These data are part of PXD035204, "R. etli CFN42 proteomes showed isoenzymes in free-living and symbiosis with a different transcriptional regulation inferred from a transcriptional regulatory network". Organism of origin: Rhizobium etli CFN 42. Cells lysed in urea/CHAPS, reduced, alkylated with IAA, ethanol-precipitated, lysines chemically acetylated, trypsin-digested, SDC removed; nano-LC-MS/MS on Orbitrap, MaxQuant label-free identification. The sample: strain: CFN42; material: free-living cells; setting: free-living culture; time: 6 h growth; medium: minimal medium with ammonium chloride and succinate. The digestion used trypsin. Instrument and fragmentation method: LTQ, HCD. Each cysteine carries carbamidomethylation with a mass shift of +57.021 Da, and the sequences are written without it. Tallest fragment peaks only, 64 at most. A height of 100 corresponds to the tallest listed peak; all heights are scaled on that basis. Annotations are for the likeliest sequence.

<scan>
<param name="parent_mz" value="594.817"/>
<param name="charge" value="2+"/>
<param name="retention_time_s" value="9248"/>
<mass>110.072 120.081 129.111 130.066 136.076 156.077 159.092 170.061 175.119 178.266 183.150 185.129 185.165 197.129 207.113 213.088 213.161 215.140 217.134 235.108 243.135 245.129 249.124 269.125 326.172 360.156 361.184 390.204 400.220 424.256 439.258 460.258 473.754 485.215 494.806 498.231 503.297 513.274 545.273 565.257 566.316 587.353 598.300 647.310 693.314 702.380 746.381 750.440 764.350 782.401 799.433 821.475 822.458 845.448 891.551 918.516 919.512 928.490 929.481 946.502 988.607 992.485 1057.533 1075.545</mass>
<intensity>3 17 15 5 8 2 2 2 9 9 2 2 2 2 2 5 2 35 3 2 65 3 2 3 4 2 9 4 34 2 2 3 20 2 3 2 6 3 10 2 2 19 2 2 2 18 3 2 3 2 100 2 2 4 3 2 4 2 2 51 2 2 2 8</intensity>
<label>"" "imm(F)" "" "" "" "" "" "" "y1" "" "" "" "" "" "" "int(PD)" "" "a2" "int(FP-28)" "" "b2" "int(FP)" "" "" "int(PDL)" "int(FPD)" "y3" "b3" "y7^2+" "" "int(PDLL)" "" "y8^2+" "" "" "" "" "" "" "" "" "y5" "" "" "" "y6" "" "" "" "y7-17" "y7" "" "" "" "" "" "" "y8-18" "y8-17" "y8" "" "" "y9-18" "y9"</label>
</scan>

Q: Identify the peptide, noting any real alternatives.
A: LEFPDLLGER - 99%

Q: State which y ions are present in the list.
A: y1, y3, y5, y6, y7, y8 and y9.

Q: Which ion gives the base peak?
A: m/z 799.433 is assigned as y7, that is, the last 7 residues (PDLLGER), charge 1+.

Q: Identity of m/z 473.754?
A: Identity of m/z 473.754: y8^2+ - the last 8 residues (FPDLLGER), charge 2+.